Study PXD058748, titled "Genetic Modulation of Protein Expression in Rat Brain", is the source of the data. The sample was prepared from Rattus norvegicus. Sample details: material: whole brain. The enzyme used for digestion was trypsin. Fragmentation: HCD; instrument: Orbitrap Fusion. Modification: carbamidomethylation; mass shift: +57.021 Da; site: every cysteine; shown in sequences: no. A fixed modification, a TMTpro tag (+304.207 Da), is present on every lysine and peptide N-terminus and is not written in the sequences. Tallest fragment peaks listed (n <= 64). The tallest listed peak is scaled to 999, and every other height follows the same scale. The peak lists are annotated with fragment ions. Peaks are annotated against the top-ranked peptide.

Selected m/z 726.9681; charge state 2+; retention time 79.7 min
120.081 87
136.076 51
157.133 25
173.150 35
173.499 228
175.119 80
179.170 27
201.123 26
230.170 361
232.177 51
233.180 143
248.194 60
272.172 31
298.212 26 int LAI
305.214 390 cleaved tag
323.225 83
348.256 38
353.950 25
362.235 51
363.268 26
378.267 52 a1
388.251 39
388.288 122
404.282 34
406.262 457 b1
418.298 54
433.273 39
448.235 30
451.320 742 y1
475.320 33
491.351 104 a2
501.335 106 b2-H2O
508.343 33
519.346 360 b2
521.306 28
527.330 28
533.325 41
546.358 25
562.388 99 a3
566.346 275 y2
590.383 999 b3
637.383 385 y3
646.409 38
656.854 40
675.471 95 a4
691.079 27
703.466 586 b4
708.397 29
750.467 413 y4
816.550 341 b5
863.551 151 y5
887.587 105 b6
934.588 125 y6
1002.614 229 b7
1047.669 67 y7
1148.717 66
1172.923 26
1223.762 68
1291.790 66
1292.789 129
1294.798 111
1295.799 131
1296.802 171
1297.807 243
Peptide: TLAILADK, near certain
Modifications: only the fixed ones; Molecular formula: C54[13C]14H119N11[15N]4O18; Precursor error: +0.5 ppm; Share of listed intensity explained: 66%; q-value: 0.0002; Protein match: Inositol polyphosphate-4-phosphatase type I A (Inpp4a, Q62784); Species: Rattus norvegicus; Precursor neutral mass: 1451.922 Da; Residues the ladder does not order: none